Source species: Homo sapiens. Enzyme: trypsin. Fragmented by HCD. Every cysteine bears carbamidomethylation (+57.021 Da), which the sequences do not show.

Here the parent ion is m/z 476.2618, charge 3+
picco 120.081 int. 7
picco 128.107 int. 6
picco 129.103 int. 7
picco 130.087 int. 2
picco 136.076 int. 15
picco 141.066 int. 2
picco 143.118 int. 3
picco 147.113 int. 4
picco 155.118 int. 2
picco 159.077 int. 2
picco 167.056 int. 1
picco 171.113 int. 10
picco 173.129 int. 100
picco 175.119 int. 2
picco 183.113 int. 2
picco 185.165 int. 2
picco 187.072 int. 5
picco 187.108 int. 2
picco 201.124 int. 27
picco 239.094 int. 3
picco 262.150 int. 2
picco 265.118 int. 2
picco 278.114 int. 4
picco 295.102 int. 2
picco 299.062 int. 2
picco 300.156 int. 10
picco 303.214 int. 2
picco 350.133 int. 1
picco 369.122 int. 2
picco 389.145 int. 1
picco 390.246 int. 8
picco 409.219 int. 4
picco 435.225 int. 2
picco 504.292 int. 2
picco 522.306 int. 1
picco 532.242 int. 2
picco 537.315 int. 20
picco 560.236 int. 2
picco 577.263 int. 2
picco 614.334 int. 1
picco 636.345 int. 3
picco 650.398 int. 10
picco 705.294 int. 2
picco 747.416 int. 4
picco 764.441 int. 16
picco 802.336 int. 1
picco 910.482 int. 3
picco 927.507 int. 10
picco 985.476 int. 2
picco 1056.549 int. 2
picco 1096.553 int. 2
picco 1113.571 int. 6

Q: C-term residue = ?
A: Lysine [K].

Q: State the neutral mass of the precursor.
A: 1425.764 Da, which is the difference m/z − 1.00728 multiplied by 3.

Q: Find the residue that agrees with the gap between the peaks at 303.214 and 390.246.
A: Here the gap is 87.032, a match for serine (S) with its residue mass of 87.032.

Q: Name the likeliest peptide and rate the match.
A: TVLGEYNLFSRK
Conf.: 0.99

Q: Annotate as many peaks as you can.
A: 120.081: Imm-F, 129.103: y1-H2O, 130.087: y1-NH3, 136.076: Imm-Y, 143.118: internal-LG-CO, 147.113: y1, 159.077: internal-GE-CO, 171.113: internal-LG, 173.129: a2, 183.113: b2-H2O, 187.072: internal-GE, 201.124: b2, 278.114: internal-YN, 300.156: internal-LGE, 303.214: y2, 350.133: internal-GEY, 390.246: y3, 504.292: internal-LFSR, 537.315: y4, 650.398: y5, 747.416: y6-NH3, 764.441: y6, 910.482: y7-NH3, 927.507: y7, 1056.549: y8, 1096.553: y9-NH3, 1113.571: y9